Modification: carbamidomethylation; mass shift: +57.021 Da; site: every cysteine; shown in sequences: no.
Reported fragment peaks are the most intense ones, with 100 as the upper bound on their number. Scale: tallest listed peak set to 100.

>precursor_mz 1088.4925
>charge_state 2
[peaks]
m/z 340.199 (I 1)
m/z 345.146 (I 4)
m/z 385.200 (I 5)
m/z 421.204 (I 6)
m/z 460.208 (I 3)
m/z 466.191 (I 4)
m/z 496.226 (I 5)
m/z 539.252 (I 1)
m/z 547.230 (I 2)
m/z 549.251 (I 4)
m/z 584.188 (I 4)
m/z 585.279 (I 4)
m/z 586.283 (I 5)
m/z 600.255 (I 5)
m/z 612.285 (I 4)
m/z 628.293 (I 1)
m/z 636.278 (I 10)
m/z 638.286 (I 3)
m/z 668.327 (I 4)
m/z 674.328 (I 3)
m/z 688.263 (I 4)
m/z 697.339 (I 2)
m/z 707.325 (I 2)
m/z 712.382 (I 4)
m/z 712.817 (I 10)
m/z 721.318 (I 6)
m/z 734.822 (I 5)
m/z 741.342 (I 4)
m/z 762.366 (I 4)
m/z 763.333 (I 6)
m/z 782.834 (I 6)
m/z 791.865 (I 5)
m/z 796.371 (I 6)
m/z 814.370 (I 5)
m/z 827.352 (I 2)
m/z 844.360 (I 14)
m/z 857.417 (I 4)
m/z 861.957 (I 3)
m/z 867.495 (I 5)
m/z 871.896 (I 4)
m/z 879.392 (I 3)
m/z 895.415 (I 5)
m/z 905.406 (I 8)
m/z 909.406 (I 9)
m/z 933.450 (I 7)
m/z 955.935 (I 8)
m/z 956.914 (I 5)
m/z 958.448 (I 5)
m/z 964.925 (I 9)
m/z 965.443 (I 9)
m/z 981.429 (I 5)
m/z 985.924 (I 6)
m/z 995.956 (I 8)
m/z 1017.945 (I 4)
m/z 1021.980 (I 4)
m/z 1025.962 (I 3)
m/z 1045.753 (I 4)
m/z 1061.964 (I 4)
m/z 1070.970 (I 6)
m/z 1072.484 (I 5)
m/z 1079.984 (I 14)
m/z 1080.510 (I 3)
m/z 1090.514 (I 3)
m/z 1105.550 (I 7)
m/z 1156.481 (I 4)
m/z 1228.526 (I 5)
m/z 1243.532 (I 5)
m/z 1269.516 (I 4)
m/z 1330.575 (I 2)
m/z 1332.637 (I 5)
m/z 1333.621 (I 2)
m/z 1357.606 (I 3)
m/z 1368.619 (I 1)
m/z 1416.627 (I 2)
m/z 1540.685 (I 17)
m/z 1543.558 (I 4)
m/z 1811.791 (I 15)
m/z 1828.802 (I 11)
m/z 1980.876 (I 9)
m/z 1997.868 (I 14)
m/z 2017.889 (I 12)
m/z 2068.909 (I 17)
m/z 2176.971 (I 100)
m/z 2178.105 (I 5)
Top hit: GEGDQNSRPQSSPTVSEATSAA (0.90)
Mods: none
Formula: C85H138N28O39
Error: +1.3 ppm
Bond coverage: 8 of 21
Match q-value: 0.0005
Organism: Mus musculus
Peptide ends: one end was not made by the enzyme
Matched peaks: 549.251 y6, 636.278 y7 +S, 933.450 y10 +PTV, 1332.637 y14, 688.263 b7, 844.360 b8 +R, 1156.481 b11 +PQS, 1243.532 b12 +S, 721.318 b14^2 +PT, 1540.685 b15 +V, 814.370 b16^2 +S, 964.925 b19^2 +EAT, 958.448 y19-NH3^2, 584.188 b6-NH3, 712.817 b14-NH3^2, 905.406 b18-H2O^2, 955.935 b19-H2O^2, 1997.868 b20-H2O, 2068.909 b21-H2O, 1079.984 parent-NH3^2

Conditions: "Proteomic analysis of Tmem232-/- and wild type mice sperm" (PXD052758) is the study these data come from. Sample origin: Mus musculus. Conditions of this sample: material: sperm from caudal epididymis; time: 8 weeks old; multiplexed genotypes: Tmem232 knockout and wild type. The digestion used trypsin. The experiment used timsTOF Pro as its mass spectrometer. These are deconvoluted peaks, so an ion of higher charge, the precursor included, can appear at its 1+ m/z.